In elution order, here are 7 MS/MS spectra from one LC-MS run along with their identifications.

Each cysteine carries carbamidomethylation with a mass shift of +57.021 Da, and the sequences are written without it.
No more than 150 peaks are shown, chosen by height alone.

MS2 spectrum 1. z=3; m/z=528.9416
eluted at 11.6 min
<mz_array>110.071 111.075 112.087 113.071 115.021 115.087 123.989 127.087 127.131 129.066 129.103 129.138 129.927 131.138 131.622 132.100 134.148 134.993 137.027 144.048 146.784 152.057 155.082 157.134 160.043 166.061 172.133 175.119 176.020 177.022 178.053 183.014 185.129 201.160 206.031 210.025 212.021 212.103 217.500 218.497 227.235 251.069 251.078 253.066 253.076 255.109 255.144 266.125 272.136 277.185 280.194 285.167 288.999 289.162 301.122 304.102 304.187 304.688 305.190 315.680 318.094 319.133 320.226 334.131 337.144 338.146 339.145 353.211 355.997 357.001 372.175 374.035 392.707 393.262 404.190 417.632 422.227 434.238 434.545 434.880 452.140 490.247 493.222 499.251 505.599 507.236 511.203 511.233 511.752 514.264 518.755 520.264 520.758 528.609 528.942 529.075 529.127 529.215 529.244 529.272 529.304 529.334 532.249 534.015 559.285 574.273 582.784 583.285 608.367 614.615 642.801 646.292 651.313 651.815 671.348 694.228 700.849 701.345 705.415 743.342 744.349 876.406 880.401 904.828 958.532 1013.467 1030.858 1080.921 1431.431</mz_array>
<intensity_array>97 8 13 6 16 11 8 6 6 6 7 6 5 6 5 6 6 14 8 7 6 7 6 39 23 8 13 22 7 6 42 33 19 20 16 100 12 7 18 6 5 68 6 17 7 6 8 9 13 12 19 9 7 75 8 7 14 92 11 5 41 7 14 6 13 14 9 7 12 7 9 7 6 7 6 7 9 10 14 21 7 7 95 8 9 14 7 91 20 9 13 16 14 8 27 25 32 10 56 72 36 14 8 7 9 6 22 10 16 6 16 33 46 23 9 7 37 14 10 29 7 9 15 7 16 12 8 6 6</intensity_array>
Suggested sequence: ALVHQRHPNQDNR
P(correct): 0.99
Mass error: +0.0 ppm
Share of listed intensity explained: 30%
Matched peaks: {"110.07": "imm. H", "111.08": "imm. H M+1", "112.09": "imm. R-NH3", "157.13": "a2", "175.12": "y1", "185.13": "b2", "272.14": "y2-NH3", "289.16": "y2", "353.21": "b6 2+", "372.18": "y6 2+", "404.19": "y3", "422.23": "int HQR", "434.55": "y10 3+", "434.88": "y10 3+ M+1", "518.76": "y8 2+", "528.94": "prec 3+", "532.25": "y4", "559.29": "int HQRH", "574.27": "y9-NH3 2+", "582.78": "y9 2+", "583.29": "y9 2+ M+1", "642.80": "y10-NH3 2+", "646.29": "y5", "651.31": "y10 2+", "651.82": "y10 2+ M+1", "700.85": "y11 2+", "701.35": "y11 2+ M+1", "705.42": "b6", "743.34": "y6", "744.35": "y6 M+1", "880.40": "y7"}

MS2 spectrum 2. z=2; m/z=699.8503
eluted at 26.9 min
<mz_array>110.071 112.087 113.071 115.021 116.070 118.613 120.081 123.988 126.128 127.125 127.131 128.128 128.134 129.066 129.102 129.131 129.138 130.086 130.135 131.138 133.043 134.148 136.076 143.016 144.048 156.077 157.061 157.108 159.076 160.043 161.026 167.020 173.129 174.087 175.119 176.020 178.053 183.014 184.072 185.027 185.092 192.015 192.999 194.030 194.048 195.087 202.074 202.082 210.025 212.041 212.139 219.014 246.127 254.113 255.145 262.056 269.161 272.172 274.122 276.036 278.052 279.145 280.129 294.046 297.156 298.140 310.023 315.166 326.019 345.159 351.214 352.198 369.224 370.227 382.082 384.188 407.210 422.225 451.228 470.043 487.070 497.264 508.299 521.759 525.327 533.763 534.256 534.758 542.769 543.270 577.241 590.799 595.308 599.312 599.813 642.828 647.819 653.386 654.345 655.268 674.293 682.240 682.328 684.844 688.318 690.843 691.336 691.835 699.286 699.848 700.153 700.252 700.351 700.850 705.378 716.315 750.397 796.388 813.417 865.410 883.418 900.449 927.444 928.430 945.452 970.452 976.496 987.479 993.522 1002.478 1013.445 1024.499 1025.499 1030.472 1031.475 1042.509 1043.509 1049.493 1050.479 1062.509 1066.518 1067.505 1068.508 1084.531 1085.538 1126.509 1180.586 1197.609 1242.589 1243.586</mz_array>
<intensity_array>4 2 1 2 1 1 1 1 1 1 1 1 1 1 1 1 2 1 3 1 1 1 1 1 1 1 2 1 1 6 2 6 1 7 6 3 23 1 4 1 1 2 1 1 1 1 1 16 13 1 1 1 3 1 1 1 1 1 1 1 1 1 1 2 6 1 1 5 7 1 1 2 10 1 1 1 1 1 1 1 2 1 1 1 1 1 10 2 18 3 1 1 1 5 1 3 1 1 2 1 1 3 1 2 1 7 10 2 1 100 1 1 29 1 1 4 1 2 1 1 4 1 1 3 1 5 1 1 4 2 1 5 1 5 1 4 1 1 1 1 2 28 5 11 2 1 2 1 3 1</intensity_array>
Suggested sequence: NSLPSSCQRPPR
P(correct): 0.99
Mass error: +1.9 ppm
Share of listed intensity explained: 66%
Matched peaks: {"112.09": "imm. R-NH3", "133.04": "imm. C(cam)", "157.11": "y1-H2O", "174.09": "a2", "175.12": "y1", "184.07": "b2-H2O", "185.09": "int PS", "202.08": "b2", "255.15": "y2-NH3", "272.17": "y2", "297.16": "b3-H2O", "298.14": "b3-NH3", "315.17": "b3", "351.21": "y3-H2O", "352.20": "y3-NH3", "369.22": "y3", "370.23": "y3 M+1", "407.21": "y6 2+", "508.30": "y4-NH3", "525.33": "y4", "533.76": "y9-H2O 2+", "534.26": "y9-NH3 2+", "534.76": "y9-NH3 2+ M+1", "542.77": "y9 2+", "543.27": "y9 2+ M+1", "590.80": "y10-NH3 2+", "599.31": "y10 2+", "599.81": "y10 2+ M+1", "642.83": "y11 2+", "653.39": "y5", "690.84": "prec-H2O 2+", "691.34": "prec-NH3 2+", "691.84": "prec-NH3 2+ M+1", "699.85": "prec 2+", "700.35": "prec 2+ M+1", "700.85": "prec 2+ M+2", "716.32": "int PSSCQR", "796.39": "y6-NH3", "813.42": "y6", "883.42": "y7-NH3", "900.45": "y7", "970.45": "y8-NH3", "987.48": "y8", "1002.48": "a9", "1013.45": "b9-NH3", "1030.47": "b9", "1031.48": "b9 M+1", "1066.52": "y9-H2O", "1067.51": "y9-NH3", "1068.51": "y9-NH3 M+1", "1084.53": "y9", "1085.54": "y9 M+1", "1180.59": "y10-NH3", "1197.61": "y10"}

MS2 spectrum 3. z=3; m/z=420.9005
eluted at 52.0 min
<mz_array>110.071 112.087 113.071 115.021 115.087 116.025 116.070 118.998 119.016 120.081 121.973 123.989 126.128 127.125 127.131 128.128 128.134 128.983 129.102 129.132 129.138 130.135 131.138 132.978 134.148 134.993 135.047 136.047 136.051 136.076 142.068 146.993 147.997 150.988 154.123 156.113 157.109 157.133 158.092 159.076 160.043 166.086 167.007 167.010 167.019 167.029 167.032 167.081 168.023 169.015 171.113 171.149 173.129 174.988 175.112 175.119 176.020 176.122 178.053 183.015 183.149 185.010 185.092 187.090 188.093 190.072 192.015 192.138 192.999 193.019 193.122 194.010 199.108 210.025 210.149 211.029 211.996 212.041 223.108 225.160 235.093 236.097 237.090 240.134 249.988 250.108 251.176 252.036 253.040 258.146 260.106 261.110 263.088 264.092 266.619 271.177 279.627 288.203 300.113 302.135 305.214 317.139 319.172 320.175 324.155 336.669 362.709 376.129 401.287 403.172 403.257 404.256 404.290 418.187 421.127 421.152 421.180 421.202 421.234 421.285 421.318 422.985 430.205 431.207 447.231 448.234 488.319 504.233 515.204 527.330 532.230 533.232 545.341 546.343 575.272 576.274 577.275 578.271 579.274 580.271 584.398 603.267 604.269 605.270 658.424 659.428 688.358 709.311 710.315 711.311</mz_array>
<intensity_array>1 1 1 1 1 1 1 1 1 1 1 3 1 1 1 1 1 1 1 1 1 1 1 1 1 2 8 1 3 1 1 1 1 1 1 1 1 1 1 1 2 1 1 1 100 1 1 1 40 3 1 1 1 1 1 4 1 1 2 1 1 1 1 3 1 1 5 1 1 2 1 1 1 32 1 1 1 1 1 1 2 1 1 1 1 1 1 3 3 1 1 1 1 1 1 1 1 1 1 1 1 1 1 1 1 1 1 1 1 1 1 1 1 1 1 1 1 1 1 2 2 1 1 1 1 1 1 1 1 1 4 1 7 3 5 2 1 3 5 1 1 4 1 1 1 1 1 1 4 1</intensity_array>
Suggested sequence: CRTNALGSILR
P(correct): 0.90
Mass error: +2.2 ppm
Share of listed intensity explained: 13%
Matched peaks: {"112.09": "imm. R-NH3", "157.11": "y1-H2O", "158.09": "y1-NH3", "175.12": "y1", "176.12": "y1 M+1", "266.62": "b4 2+", "271.18": "y2-NH3", "288.20": "y2", "300.11": "b2-NH3", "302.14": "b5 2+", "317.14": "b2", "401.29": "y3", "418.19": "b3", "488.32": "y4", "504.23": "a4", "515.20": "b4-NH3", "527.33": "y5-H2O", "532.23": "b4", "533.23": "b4 M+1", "545.34": "y5", "546.34": "y5 M+1", "575.27": "a5", "576.27": "a5 M+1", "577.28": "a5 M+2", "603.27": "b5", "604.27": "b5 M+1", "605.27": "b5 M+2", "658.42": "y6", "659.43": "y6 M+1"}

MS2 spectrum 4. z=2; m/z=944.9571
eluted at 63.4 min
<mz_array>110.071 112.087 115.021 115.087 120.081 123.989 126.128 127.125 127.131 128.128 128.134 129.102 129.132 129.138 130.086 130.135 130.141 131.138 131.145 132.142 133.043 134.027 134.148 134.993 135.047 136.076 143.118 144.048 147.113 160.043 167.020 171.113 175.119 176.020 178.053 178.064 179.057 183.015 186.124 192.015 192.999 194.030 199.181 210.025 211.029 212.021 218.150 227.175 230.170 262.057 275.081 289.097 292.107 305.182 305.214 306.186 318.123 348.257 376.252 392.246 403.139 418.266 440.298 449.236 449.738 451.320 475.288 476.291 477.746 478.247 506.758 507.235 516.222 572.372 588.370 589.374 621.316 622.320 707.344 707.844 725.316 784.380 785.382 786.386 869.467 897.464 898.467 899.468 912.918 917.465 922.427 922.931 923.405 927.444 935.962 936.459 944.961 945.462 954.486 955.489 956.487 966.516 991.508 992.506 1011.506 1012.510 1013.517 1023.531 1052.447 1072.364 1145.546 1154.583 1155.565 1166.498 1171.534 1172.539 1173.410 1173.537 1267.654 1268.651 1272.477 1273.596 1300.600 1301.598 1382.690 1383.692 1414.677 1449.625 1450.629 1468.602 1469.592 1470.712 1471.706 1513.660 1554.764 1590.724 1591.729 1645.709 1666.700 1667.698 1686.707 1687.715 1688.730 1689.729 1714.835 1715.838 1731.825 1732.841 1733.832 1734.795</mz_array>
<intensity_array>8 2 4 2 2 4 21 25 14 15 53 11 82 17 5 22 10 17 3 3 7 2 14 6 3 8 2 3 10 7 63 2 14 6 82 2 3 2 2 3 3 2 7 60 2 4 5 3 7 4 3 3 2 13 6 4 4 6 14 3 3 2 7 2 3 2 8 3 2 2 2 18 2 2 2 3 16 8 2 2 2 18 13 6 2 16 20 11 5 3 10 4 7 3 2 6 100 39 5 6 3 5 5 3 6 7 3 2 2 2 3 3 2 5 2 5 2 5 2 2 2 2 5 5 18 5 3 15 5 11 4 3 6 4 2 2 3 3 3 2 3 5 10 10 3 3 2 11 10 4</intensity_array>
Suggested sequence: LIGRPWNEGMLDTACR
P(correct): 0.90
Mass error: -4.6 ppm
Share of listed intensity explained: 21%
Matched peaks: {"112.09": "imm. R-NH3", "133.04": "imm. C(cam)", "175.12": "y1", "199.18": "a2", "227.18": "b2", "318.12": "y2-NH3", "440.30": "b4", "507.24": "y4", "725.32": "y12 2+", "923.41": "y8", "935.96": "prec-H2O 2+", "944.96": "prec 2+", "945.46": "prec 2+ M+1", "966.52": "b8", "1023.53": "b9", "1052.45": "y9", "1154.58": "b10", "1166.50": "y10", "1267.65": "b11", "1268.65": "b11 M+1", "1382.69": "b12", "1383.69": "b12 M+1", "1449.63": "y12", "1450.63": "y12 M+1", "1554.76": "b14", "1645.71": "y14-NH3"}

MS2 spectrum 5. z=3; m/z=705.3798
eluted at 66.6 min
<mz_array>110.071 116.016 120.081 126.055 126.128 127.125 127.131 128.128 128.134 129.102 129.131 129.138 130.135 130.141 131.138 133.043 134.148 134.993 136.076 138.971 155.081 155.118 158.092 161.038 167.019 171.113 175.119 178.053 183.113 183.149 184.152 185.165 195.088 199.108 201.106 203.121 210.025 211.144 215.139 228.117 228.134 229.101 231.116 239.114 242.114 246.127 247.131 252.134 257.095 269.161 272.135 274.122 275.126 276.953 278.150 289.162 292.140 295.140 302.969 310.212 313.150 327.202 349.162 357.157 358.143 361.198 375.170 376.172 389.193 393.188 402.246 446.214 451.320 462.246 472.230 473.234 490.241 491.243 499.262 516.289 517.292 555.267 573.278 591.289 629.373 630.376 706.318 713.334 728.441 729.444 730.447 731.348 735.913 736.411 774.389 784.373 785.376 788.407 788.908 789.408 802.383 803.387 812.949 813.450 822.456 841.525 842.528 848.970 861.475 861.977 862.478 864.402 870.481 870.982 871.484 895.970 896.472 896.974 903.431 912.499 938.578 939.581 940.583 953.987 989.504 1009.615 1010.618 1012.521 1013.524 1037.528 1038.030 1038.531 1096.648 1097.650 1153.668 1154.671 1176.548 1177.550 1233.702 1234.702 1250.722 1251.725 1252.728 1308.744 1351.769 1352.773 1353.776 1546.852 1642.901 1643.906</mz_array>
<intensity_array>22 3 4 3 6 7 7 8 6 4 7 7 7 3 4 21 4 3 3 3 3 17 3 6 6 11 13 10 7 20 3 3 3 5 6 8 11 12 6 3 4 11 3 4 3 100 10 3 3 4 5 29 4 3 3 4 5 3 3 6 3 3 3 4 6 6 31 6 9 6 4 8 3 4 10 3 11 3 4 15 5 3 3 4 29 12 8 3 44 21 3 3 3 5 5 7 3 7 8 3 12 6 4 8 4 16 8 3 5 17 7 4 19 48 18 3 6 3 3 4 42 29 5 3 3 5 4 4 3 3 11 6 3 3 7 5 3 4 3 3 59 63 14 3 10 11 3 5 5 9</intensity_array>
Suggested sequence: CLTPPGHTPGSAPIVININR
P(correct): 0.99
Mass error: +3.5 ppm
Share of listed intensity explained: 65%
Matched peaks: {"110.07": "imm. H", "133.04": "a1", "155.08": "int PG", "158.09": "y1-NH3", "171.11": "int TP-CO", "175.12": "y1", "183.15": "int PI-CO", "184.15": "int PI-CO M+1", "195.09": "int GH", "199.11": "int TP", "211.14": "int PI", "215.14": "int LT", "228.13": "int IN", "239.11": "int HT", "242.11": "int PGS", "246.13": "a2", "247.13": "a2 M+1", "252.13": "int PPG", "272.14": "y2-NH3", "274.12": "b2", "275.13": "b2 M+1", "289.16": "y2", "292.14": "int PGH", "310.21": "int PIV", "313.15": "int PGSA", "327.20": "int VIN", "357.16": "b3-H2O", "375.17": "b3", "376.17": "b3 M+1", "389.19": "int PPGH", "393.19": "int PGHT", "402.25": "y3", "490.24": "int PPGHT", "491.24": "int PPGHT M+1", "499.26": "y4-NH3", "516.29": "y4", "517.29": "y4 M+1", "629.37": "y5", "630.38": "y5 M+1", "728.44": "y6", "729.44": "y6 M+1", "730.45": "y6 M+2", "735.91": "y14-H2O 2+", "736.41": "y14-NH3 2+", "812.95": "y16-H2O 2+", "813.45": "y16-H2O 2+ M+1", "841.53": "y7", "842.53": "y7 M+1", "861.48": "y17-H2O 2+", "864.40": "b8", "870.48": "y17 2+", "912.50": "y18-NH3 2+", "938.58": "y8", "939.58": "y8 M+1", "940.58": "y8 M+2", "1009.62": "y9", "1010.62": "y9 M+1", "1096.65": "y10", "1097.65": "y10 M+1", "1153.67": "y11", "1154.67": "y11 M+1", "1176.55": "b12", "1177.55": "b12 M+1", "1233.70": "y12-NH3", "1234.70": "y12-NH3 M+1", "1250.72": "y12", "1251.73": "y12 M+1", "1252.73": "y12 M+2", "1351.77": "y13", "1352.77": "y13 M+1", "1353.78": "y13 M+2", "1642.90": "y16", "1643.91": "y16 M+1"}

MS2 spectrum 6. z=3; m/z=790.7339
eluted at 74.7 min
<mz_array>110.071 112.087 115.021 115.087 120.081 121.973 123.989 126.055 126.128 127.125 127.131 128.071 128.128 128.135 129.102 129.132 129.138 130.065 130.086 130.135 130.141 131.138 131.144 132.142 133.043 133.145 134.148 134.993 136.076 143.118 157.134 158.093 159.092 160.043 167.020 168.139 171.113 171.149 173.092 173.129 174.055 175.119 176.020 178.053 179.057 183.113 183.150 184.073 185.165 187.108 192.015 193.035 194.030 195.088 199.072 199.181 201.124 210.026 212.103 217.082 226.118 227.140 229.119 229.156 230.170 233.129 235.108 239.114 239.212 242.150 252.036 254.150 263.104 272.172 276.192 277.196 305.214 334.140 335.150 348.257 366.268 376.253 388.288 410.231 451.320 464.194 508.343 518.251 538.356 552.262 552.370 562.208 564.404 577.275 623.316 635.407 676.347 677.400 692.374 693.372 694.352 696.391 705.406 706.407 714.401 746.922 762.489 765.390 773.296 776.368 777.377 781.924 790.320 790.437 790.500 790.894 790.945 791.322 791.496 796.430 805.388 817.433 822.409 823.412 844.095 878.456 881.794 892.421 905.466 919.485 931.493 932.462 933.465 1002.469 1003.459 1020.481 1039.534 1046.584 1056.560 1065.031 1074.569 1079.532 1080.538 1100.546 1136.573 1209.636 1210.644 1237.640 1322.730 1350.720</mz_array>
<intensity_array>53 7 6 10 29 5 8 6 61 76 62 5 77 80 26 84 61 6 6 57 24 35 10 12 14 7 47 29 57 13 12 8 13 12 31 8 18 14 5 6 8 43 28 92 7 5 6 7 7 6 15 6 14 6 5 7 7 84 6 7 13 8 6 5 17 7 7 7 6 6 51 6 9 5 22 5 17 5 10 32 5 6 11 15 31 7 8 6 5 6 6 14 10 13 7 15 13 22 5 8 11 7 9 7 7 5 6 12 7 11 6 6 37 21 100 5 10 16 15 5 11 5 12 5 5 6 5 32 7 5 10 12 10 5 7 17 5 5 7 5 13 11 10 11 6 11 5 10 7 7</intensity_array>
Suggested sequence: VAATNRFGIGSYLQSEVIECR
P(correct): 0.99
Mass error: +0.0 ppm
Share of listed intensity explained: 16%
Matched peaks: {"112.09": "imm. R-NH3", "120.08": "imm. F", "133.04": "imm. C(cam)", "136.08": "imm. Y", "143.12": "a2", "158.09": "y1-NH3", "171.11": "b2", "175.12": "y1", "242.15": "b3", "335.15": "y2", "464.19": "y3", "577.28": "y4", "676.35": "y5", "805.39": "y6", "817.43": "b8", "892.42": "y7", "1002.47": "y8-H2O", "1003.46": "y8-NH3", "1020.48": "y8", "1056.56": "b11-H2O", "1065.03": "y18 2+", "1074.57": "b11", "1100.55": "y19 2+", "1209.64": "a12", "1210.64": "a12 M+1", "1237.64": "b12", "1322.73": "a13", "1350.72": "b13"}

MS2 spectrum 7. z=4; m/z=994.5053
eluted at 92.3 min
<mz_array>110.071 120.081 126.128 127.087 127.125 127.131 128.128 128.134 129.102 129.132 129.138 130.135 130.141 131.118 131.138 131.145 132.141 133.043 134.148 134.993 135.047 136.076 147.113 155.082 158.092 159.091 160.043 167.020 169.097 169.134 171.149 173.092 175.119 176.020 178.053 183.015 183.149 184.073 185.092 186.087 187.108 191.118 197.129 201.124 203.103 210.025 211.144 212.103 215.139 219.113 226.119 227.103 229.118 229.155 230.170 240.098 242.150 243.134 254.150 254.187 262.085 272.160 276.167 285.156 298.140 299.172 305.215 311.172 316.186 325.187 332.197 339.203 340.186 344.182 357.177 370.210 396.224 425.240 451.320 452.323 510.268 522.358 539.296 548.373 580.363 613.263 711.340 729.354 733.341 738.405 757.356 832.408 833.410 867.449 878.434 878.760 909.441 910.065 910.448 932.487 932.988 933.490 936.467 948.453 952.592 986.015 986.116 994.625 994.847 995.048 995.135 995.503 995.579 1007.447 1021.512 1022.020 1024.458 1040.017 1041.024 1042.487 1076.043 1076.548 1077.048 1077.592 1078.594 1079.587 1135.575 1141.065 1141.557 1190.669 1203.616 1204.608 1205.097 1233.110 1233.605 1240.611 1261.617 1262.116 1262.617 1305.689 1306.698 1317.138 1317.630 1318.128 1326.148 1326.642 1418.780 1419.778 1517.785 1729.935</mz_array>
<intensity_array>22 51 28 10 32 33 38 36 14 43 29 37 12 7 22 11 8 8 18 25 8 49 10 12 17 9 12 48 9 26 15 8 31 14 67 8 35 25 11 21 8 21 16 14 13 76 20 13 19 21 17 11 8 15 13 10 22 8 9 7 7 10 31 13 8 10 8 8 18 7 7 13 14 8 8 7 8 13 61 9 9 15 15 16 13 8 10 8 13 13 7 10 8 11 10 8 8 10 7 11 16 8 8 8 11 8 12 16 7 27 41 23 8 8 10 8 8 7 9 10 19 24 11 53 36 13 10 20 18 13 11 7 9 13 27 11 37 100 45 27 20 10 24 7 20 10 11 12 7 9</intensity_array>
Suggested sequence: NAVGSVSNPSEVVGPITCIDSYGGPVIDLPLEYTEVVK
P(correct): 0.90
Mass error: +1.3 ppm
Share of listed intensity explained: 16%
Matched peaks: {"129.10": "y1-H2O", "133.04": "imm. C(cam)", "136.08": "imm. Y", "147.11": "y1", "158.09": "a2", "186.09": "b2", "229.16": "y2-NH3", "285.16": "b3", "510.27": "b6-H2O", "539.30": "y9 2+", "711.34": "b8-H2O", "729.35": "b8", "738.41": "y6", "867.45": "y7", "1042.49": "b11", "1077.59": "y9", "1078.59": "y9 M+1", "1079.59": "y9 M+2", "1190.67": "y10", "1240.61": "b13", "1305.69": "y11", "1306.70": "y11 M+1", "1418.78": "y12", "1419.78": "y12 M+1"}

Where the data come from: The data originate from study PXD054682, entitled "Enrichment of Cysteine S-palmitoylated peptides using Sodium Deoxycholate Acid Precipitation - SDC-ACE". Organisms in this study: Acyrthosiphon pisum and Mus musculus. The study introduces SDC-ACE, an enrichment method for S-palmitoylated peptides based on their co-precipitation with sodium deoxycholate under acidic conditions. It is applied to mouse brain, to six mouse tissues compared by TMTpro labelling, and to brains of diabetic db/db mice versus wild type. Digest: trypsin. The fragments were produced by HCD.